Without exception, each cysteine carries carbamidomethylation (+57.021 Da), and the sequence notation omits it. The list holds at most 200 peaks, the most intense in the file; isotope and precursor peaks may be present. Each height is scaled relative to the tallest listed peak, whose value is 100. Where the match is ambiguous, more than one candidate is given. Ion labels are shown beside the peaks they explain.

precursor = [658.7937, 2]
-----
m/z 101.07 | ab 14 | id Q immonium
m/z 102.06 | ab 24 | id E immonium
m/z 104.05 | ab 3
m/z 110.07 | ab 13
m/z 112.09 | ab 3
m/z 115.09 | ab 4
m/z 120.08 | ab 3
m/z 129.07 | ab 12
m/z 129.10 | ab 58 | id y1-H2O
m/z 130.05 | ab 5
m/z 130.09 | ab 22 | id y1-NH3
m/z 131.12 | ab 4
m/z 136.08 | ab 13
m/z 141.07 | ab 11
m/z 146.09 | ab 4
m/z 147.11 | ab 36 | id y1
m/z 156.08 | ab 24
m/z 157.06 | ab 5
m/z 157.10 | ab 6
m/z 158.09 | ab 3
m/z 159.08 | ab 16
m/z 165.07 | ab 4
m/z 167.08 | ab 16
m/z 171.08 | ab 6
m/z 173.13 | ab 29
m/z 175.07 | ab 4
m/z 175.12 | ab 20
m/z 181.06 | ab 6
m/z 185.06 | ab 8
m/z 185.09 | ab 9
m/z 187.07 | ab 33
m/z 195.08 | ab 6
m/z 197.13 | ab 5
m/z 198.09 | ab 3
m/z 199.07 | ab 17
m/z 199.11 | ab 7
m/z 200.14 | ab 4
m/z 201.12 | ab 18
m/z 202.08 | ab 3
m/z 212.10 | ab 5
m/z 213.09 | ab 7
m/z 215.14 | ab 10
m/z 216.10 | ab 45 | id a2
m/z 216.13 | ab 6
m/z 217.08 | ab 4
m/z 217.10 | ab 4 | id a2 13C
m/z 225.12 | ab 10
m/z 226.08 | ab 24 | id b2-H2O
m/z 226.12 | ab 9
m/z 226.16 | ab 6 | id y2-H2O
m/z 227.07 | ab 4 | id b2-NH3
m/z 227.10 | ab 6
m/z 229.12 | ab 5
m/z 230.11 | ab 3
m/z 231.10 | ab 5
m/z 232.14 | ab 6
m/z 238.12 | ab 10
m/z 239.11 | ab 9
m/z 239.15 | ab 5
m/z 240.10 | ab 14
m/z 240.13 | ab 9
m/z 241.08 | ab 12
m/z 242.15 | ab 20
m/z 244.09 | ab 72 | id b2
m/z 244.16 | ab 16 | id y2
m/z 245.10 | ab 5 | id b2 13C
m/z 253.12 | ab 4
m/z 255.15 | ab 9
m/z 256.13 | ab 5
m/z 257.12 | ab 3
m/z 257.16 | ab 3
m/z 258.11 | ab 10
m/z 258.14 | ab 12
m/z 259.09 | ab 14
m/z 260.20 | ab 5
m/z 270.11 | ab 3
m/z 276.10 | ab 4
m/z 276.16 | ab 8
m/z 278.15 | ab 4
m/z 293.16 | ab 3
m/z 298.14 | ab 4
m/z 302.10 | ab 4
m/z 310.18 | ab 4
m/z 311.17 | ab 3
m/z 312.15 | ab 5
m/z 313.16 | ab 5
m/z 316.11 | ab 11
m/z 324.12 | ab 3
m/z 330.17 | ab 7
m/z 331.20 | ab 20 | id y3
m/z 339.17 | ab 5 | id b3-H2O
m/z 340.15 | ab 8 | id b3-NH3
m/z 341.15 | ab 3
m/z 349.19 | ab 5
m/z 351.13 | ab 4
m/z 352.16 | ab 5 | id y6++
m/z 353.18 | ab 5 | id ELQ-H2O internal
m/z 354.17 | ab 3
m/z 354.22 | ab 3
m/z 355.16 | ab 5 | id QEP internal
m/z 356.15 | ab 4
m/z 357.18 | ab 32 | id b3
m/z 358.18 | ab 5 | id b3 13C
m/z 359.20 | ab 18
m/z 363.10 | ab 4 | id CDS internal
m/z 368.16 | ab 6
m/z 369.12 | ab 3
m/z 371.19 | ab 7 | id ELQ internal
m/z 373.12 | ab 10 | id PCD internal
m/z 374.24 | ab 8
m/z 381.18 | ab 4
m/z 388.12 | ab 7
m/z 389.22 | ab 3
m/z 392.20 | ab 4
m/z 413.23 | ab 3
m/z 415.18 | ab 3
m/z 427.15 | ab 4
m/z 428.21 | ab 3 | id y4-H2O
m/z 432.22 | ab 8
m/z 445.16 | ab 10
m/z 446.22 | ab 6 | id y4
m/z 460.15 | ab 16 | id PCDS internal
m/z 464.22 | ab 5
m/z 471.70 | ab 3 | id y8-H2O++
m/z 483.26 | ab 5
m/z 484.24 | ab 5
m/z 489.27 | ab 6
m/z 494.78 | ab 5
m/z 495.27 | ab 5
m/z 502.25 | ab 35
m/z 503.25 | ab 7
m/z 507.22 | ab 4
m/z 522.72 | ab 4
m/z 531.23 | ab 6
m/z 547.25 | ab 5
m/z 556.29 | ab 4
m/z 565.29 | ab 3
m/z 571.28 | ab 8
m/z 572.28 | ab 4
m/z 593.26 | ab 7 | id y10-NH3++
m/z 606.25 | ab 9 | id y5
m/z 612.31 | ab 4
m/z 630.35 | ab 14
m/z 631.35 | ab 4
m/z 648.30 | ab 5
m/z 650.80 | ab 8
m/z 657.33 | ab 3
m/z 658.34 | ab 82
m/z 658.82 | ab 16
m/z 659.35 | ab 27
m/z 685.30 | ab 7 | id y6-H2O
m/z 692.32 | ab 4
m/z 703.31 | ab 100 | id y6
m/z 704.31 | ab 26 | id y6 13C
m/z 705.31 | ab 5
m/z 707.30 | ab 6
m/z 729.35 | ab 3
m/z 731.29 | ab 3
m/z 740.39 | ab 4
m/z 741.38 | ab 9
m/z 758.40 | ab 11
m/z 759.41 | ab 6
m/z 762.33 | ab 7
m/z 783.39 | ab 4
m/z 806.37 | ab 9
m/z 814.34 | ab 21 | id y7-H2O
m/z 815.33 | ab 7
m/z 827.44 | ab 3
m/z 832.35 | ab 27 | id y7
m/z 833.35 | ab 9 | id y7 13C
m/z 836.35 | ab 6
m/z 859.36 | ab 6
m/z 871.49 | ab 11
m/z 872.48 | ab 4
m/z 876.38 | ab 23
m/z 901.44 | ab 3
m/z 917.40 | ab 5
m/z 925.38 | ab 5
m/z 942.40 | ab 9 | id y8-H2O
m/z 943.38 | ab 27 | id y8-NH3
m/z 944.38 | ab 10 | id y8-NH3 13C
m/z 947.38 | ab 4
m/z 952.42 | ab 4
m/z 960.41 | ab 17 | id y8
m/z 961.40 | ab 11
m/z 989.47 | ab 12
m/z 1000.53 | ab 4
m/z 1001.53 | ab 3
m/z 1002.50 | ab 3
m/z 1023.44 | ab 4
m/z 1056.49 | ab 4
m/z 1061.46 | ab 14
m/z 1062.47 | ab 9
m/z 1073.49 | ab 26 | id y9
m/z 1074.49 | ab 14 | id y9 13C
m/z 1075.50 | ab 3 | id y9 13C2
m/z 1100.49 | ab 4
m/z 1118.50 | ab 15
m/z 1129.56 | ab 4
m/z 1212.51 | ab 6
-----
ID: NELQEPCDSPK, 99%
Molecular formula: C53H85N15O22S
Monoisotopic mass: 1315.5714 Da
Intensity explained: 39%
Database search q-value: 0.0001
Source protein: Pre-mRNA cleavage complex 2 protein Pcf11 (PCF11, O94913)
Organism: Homo sapiens
Neutral mass: 1315.573 Da
Order not shown by the fragments: N1-E2

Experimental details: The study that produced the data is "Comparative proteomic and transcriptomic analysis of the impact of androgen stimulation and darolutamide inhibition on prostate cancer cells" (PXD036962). This one is from Homo sapiens. Experimental condition: strain: VCaP; material: prostate cancer cell line. Proteins were subjected to digestion with trypsin. Instrument: Q Exactive Plus (fragmentation by HCD).